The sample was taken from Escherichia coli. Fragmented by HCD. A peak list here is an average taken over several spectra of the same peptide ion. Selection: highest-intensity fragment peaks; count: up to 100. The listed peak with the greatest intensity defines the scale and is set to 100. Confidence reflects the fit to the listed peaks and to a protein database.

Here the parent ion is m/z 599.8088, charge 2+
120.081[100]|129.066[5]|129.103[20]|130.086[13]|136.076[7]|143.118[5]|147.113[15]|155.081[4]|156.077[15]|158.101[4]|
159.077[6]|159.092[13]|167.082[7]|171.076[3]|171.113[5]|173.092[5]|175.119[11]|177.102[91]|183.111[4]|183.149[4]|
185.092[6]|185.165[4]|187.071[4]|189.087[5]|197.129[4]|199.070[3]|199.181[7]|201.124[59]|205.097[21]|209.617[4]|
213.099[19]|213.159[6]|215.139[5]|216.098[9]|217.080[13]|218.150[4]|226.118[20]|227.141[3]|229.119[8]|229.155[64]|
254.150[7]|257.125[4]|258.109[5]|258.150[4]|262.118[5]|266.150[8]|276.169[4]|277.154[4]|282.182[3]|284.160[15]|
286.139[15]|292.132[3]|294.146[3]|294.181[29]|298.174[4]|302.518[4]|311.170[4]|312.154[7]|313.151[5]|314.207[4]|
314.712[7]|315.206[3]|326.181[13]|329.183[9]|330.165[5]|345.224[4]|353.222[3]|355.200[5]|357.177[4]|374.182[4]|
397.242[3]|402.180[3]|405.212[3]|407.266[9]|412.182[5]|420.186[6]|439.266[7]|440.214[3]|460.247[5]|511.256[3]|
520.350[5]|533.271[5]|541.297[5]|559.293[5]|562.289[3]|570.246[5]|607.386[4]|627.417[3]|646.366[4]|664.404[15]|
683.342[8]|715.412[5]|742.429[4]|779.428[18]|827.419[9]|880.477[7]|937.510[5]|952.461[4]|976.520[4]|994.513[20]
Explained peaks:
  147.113 y1
  294.181 y2
  407.266 y3
  520.350 y4
  607.386 y5
  664.404 y6
  779.428 y7
  880.477 y8
  937.510 y9
  994.513 y10
  205.097 b2
  262.118 b3
  420.186 b5
  129.103 y1-H2O
  130.086 y1-NH3
  276.169 y2-H2O
  277.154 y2-NH3
  460.247 y9-H2O++
  976.520 y10-H2O
  562.289 y11-H2O++
  402.180 b5-H2O
  177.102 a2
  216.098 GGT internal
  258.150 GSL internal
  314.207 SLI internal
  120.081 F immonium
Possible sequences:
#1 GFGGTN[Deamidated]GSLIFK | firm, 99%
Mods: deamidation on N6
Theoretical neutral mass: 1197.6030 Da
Explained intensity: 43%
Bonds covered: 10 of 11
Protein match: 3-oxoacyl-[acyl-carrier-protein] synthase 2 (fabF, P0AAI5)
Protein positions: 400-411
Species: Escherichia coli
Residues whose order the peaks leave open: G1-F2